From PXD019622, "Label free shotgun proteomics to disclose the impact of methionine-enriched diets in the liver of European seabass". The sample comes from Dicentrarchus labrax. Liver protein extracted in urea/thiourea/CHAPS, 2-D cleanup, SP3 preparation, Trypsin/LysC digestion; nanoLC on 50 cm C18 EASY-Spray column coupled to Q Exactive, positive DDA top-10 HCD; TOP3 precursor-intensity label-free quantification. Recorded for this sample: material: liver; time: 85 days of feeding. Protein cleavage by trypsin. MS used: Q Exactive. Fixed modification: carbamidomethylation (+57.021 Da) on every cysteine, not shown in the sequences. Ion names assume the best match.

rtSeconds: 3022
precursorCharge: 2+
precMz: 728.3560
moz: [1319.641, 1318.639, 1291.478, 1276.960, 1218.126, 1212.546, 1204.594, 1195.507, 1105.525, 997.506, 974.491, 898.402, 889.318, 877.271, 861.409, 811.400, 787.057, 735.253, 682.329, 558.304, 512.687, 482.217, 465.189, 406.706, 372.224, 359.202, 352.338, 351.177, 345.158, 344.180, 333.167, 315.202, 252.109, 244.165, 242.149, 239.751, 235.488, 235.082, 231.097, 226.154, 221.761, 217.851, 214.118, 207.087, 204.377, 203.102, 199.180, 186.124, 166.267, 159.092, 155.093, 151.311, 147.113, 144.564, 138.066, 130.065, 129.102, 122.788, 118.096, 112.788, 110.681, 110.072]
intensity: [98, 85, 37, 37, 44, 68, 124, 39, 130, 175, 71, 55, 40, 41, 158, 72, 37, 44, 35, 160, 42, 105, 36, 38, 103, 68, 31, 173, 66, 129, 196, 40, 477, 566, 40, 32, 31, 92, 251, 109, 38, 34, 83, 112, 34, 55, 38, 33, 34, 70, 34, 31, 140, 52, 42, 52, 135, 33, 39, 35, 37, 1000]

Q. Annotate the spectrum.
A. y1 +K 147.11 | y2 +P 244.17 | y3 +A 315.20 | y4 +G 372.22 | y5 +W 558.30 | y6²⁺ +E 344.18 | y8 +SS 861.41 | y9 +I 974.49 | y10 +M 1105.53 | y11 +V 1204.59 | y12 +N 1318.64 | b2 +HN 252.11 | b3 +V 351.18 | b4 +M 482.22 | b6 +IS 682.33 | b8 +SE 898.40 | b11 +WGA 1212.55 | y1-H2O 129.10 | y2-H2O 226.15 | b2-NH3 235.08 | b3-H2O 333.17 | b4-NH3 465.19 | NV-CO internal 186.12 | NV internal 214.12 | NVM internal 345.16 | Imm-H 110.07 | Imm-W 159.09 | y12 M+1 1319.64

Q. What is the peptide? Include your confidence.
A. HNVMISSEWGAPK
Reliability: 0.99

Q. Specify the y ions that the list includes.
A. y1, y2, y3, y4, y5, y6, y8, y9, y10, y11 and y12.

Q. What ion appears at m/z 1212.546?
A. Ion: b11. m/z: 1212.546. Corresponds to the first 11 residues (HNVMISSEWGA), charge 1+.

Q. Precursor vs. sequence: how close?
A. Taking 728.3561 as the calculated m/z, the error equals -0.1 ppm.

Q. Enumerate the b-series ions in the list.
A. b2, b3, b4, b6, b8 and b11.